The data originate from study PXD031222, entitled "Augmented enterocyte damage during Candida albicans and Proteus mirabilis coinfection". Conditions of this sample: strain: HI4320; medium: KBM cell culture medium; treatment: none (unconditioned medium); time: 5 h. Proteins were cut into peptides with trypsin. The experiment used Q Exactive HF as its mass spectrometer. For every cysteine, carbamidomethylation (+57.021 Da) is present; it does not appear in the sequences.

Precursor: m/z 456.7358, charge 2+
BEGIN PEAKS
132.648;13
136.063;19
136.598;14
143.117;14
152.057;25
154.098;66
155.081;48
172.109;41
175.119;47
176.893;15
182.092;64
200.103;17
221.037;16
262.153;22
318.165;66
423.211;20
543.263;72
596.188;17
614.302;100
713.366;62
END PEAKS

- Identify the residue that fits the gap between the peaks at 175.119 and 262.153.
  A residue mass of 87.032, that of serine (S), matches the observed gap of 87.034.

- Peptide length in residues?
  Length: 9 residues.

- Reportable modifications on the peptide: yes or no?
  None to report.

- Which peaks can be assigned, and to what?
  175.12 y(1) +R, 262.15 y(2) +S, 543.26 y(5) +SGH, 614.30 y(6) +A, 713.37 y(7) +V, 200.10 b(2) +QA, 182.09 b(2)-H2O, 172.11 a(2)

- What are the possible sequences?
  QAVASGHSR, probability 99%